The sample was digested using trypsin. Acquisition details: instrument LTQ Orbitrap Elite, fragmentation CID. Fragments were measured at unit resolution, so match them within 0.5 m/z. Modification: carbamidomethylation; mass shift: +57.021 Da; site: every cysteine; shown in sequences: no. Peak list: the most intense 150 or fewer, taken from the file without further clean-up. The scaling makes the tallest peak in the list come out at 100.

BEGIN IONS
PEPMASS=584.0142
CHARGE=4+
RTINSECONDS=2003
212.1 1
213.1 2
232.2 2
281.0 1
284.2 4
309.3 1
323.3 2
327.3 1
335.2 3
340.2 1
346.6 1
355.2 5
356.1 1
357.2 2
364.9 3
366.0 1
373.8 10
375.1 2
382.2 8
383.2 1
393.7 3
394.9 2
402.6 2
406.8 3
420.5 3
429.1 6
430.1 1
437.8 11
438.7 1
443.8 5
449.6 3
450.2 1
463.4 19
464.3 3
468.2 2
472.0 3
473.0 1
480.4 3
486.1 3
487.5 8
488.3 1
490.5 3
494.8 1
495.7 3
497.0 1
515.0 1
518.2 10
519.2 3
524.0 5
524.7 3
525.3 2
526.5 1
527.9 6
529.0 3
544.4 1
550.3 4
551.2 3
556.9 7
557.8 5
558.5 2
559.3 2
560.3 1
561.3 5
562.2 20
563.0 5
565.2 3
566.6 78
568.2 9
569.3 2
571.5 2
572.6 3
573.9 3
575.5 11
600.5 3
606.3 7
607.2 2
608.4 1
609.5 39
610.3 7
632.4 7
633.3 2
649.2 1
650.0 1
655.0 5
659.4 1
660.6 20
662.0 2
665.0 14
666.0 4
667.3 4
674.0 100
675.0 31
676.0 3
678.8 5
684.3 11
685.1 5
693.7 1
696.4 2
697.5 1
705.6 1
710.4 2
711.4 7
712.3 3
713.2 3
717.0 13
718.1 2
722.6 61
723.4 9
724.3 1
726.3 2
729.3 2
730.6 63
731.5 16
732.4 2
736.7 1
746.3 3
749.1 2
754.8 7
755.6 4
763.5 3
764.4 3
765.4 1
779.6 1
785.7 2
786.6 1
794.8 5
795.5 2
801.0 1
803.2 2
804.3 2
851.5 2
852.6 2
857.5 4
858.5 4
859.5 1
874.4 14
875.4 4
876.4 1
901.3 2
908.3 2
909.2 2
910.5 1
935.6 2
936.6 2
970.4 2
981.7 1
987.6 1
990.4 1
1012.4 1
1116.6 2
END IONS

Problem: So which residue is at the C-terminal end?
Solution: The residue is arginine (R).

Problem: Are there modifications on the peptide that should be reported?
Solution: No, nothing to report.

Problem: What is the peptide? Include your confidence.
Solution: APDAYNNQIEYEHRAPECR (0.99)

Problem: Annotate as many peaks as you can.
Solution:
* 284.2 = b3+
* 335.2 = y2+
* 355.2 = b4+
* 356.1 = b4+ 13C
* 373.8 = b7++
* 437.8 = b8++
* 463.4 = y7++
* 518.2 = b5+
* 519.2 = b5+ 13C
* 561.3 = y4+
* 568.2 = y13+++ or b14+++
* 609.5 = y9++
* 660.6 = y15+++
* 665.0 = y10-H2O++
* 674.0 = y10++
* 684.3 = y16+++
* 722.6 = y17+++
* 730.6 = y11++
* 746.3 = b7+
* 874.4 = b8+
* 875.4 = b8+ 13C

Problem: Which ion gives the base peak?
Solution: m/z 674.0 is assigned as y10++, that is, the last 10 residues (EYEHRAPECR), charge 2+.

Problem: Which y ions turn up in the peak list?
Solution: y2, y4, y7, y9, y10, y11, y15, y16 and y17.